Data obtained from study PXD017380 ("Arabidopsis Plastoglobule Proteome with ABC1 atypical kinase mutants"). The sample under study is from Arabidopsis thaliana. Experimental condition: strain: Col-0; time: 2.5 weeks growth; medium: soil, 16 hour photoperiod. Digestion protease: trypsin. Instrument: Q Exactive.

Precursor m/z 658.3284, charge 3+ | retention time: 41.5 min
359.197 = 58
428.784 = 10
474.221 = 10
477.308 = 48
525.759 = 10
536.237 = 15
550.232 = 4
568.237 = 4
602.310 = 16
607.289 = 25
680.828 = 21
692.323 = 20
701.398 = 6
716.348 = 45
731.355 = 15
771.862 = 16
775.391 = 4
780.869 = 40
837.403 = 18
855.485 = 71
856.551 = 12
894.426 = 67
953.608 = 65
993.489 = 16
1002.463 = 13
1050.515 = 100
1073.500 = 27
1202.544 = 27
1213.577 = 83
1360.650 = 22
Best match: EGLLEAFYGVYEKDPDK (99%)
Molecular formula: C91H133N19O30
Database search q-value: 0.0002
Neutral mass: 1971.963 Da
Order not shown by the fragments: E1-L3, P15-K17
Peaks accounted for: 1050.515 [y(9)]; 1213.577 [y(10)]; 894.426 [y(7)]; 359.197 [y(3)]; 716.348 [y(12)^2+]; 780.869 [y(13)^2+]; 607.289 [y(10)^2+]; 1360.650 [y(11)]; 680.828 [y(11)^2+]; 837.403 [y(14)^2+]; 993.489 [y(8)]; 602.310 [y(5)]; 771.862 [y(13)-H2O^2+]; 731.355 [y(6)]; 536.237 [YEKD internal]; 474.221 [y(4)]; 525.759 [y(9)^2+]